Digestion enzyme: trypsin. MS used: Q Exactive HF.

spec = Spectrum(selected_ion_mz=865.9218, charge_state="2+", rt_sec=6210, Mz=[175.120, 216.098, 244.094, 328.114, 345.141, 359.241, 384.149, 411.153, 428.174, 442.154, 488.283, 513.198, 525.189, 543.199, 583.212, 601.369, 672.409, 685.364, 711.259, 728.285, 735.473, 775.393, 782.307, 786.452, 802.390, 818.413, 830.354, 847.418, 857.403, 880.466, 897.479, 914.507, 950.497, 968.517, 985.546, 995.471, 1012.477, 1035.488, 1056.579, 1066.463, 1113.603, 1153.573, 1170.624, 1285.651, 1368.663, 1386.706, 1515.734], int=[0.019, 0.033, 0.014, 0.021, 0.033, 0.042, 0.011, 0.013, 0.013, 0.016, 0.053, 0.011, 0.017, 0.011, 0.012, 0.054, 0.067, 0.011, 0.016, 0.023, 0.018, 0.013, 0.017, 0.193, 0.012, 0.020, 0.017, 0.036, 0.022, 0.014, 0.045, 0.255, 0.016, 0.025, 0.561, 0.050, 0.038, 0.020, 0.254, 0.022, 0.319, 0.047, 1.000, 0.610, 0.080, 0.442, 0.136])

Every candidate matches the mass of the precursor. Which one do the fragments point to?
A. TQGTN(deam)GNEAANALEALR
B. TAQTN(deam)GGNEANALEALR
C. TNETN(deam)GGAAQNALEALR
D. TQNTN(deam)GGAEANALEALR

C - TNETN(deam)GGAAQNALEALR. Matched b and y ions: 6 for A, 6 for B, 16 for C and 6 for D.

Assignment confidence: very strong
Fragment assignments: 1170.62 is y12+, 1285.65 is y13+, 985.55 is y9+, 1386.71 is y14+, 1113.60 is y11+, 914.51 is y8+, 1056.58 is y10+, 786.45 is y7+, 1515.73 is y15+, 672.41 is y6+, 601.37 is y5+, 488.28 is y4+, 897.48 is y8-NH3+, 359.24 is y3+, 345.14 is b3+, 216.10 is b2+, 968.52 is y9-NH3+, 728.29 is b8-H2O+, 857.40 is precursor-NH3++, 328.11 is b3-NH3+, 175.12 is y1+, 244.09 is internal NE, 428.17 is b4-H2O+